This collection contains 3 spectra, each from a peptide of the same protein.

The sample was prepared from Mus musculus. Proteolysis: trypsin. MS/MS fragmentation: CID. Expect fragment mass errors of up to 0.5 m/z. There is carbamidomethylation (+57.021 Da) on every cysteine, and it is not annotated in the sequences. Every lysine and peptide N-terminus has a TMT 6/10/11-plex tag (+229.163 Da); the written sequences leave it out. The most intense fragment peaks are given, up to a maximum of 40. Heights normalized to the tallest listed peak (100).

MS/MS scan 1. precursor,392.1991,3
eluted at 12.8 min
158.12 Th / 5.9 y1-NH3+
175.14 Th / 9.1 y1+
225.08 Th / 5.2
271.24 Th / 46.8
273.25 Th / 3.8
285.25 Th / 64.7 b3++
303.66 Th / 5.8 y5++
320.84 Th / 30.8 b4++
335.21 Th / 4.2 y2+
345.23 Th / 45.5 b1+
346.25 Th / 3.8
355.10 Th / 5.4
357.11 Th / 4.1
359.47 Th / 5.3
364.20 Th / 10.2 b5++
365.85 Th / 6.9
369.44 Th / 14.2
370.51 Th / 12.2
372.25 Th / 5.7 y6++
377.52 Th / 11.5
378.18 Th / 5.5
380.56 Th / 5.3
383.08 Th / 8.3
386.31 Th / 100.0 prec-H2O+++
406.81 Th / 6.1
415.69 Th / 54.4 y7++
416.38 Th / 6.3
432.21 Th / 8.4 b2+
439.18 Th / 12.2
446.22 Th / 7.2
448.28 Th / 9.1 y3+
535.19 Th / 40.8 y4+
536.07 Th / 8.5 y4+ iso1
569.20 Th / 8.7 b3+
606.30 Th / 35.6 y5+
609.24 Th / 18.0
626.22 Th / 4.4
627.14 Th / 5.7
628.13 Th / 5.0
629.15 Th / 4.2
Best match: DSHASICR, probability 99%

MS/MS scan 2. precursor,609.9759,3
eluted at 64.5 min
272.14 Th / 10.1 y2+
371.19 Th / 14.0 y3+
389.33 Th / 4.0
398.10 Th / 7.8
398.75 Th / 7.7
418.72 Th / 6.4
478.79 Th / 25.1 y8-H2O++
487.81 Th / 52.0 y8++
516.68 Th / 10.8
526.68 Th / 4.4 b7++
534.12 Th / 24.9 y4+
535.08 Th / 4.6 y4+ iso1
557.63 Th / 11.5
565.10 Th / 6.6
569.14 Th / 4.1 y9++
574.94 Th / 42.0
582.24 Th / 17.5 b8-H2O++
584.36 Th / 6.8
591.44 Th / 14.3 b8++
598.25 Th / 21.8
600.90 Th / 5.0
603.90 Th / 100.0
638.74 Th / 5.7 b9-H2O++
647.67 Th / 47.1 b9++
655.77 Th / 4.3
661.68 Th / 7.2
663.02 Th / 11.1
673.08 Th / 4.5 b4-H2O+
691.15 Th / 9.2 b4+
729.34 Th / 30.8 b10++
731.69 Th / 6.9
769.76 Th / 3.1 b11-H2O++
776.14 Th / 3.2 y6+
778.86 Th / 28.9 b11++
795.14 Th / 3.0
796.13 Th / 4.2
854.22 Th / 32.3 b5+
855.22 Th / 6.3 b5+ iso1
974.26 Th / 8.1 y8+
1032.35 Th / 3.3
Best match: VCDSYPTELYVPR, probability 99%

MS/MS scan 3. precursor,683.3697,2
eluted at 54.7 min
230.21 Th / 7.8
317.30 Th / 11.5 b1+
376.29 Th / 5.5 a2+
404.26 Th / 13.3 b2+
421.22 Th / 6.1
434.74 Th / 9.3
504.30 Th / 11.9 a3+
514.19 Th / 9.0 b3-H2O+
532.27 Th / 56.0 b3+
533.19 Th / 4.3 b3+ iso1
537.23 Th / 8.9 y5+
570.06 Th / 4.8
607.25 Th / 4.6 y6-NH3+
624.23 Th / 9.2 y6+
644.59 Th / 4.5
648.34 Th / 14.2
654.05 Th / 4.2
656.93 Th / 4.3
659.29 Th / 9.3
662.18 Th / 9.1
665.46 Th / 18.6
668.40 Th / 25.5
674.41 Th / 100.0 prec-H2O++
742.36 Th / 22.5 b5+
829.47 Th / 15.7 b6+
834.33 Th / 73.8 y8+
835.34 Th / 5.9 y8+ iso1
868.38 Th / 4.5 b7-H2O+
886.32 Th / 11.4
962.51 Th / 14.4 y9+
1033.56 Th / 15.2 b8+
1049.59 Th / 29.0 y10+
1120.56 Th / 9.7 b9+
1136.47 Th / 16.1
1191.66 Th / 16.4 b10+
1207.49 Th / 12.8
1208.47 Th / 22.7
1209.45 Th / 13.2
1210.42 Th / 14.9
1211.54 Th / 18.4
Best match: SSQPLSGFSAR, probability 99%

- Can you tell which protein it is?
  Phosphatidylinositol-3-phosphate phosphatase MTMR7 (Mtmr7, Q9Z2C9).

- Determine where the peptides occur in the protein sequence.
  VCDSYPTELYVPR (157-169), DSHASICR (197-204), SSQPLSGFSAR (205-215).

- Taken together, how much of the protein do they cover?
  5% of the sequence (32 out of 660 residues).